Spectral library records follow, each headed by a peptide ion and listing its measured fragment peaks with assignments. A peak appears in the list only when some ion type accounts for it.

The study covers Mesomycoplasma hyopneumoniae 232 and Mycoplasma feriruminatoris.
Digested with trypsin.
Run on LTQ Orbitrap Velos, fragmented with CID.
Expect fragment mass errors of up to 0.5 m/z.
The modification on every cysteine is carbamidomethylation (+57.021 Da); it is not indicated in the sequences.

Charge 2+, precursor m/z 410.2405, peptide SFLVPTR
207.10	46	a2
235.08	36	b2
293.23	4	y5^2+
348.23	32	b3
366.94	3	y6^2+
373.26	72	y3
374.21	5	y3 M+1
419.30	8	a4
447.28	34	b4
448.30	3	b4 M+1
472.37	47	y4
473.36	4	y4 M+1
585.42	100	y5
586.41	11	y5 M+1
Estimated probability: 0.90

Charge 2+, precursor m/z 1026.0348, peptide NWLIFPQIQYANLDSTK
301.08	4	b2
397.23	4	b3-17
414.19	33	b3
415.17	6	b3 M+1
527.32	13	b4
528.31	3	b4 M+1
646.45	4	a5
657.43	12	b5-17
658.47	7	b5-17 M+1
674.40	11	b5
677.36	7	y6
689.50	13	y12^2+
748.41	4	y7
763.16	22	y13^2+
911.49	11	y8
912.55	3	y8 M+1
995.65	3	b8-17
1039.53	4	y9
1152.68	5	y10
1280.78	4	y11
1377.81	100	y12
1378.77	80	y12 M+1
1524.93	61	y13
1525.95	47	y13 M+1
1638.04	13	y14
1639.00	13	y14 M+1
Estimated probability: 0.99

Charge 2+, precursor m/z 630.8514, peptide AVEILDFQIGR
232.16	16	y2
300.12	18	b3
345.25	15	y3
368.25	5	y6^2+
385.19	7	a4
413.18	29	b4
455.42	3	y4-18
473.33	24	y4
481.23	6	y8^2+
526.29	19	b5
537.01	5	y9-18^2+
545.73	13	y9^2+
586.52	3	y10-18^2+
595.34	3	y10^2+
735.38	100	y6
736.42	19	y6 M+1
770.40	3	b7-18
788.46	16	b7
848.47	63	y7
849.54	16	y7 M+1
916.54	10	b8
917.50	3	b8 M+1
961.58	26	y8
962.64	8	y8 M+1
1029.64	21	b9
1030.59	10	b9 M+1
1086.62	6	b10
1090.58	15	y9
1091.56	6	y9 M+1
Estimated probability: 0.99

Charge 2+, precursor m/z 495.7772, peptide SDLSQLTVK
175.08	4	a2
203.01	12	b2
229.05	5	y2-17
246.23	5	y2
316.12	15	b3
347.23	21	y3
394.76	29	y7^2+
403.16	8	b4
460.31	22	y4
461.40	4	y4 M+1
588.35	43	y5
589.35	7	y5 M+1
626.32	5	b6-18
644.30	11	b6
657.52	4	y6-18
675.43	100	y6
676.40	14	y6 M+1
745.37	6	b7
788.49	56	y7
789.51	9	y7 M+1
826.35	11	b8-18
844.46	4	b8
Estimated probability: 0.99